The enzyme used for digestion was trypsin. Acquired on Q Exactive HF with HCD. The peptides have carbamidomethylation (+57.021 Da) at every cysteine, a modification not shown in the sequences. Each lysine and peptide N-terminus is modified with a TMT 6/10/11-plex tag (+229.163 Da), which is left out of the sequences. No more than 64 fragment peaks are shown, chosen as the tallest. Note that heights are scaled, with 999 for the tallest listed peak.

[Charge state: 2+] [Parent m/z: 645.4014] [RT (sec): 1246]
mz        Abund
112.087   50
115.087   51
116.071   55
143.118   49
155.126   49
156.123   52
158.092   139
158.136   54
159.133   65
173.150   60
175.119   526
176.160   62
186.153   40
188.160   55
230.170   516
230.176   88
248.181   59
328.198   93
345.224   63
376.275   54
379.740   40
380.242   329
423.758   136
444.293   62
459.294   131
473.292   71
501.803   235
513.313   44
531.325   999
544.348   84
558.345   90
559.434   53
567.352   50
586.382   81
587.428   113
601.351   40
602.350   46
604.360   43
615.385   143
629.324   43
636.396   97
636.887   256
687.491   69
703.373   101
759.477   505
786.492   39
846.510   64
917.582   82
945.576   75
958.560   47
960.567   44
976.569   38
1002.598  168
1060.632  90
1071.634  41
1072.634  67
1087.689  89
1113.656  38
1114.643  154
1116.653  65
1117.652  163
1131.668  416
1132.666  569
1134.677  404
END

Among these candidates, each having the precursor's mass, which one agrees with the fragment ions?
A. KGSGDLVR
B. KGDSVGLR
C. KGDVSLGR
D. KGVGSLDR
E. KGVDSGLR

Best fit: B
b and y ions matched in the spectrum: 4 for A, 14 for B, 9 for C, 5 for D and 9 for E.

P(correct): 99%
Ion assignments:
531.33 → y5
175.12 → y1
230.17 → cleaved tag
759.48 → b3
636.89 → precursor-17^2+
501.80 → b6^2+
1002.60 → b6
158.09 → y1-17
423.76 → b4^2+
587.43 → b1
703.37 → y7
636.40 → precursor-18^2+
328.20 → y3-17
558.35 → b7^2+
917.58 → a5
945.58 → b5
473.29 → b5^2+
846.51 → b4
345.22 → y3
444.29 → y4
559.43 → a1
112.09 → immonium R-17
513.31 → y5-18
629.32 → y6-17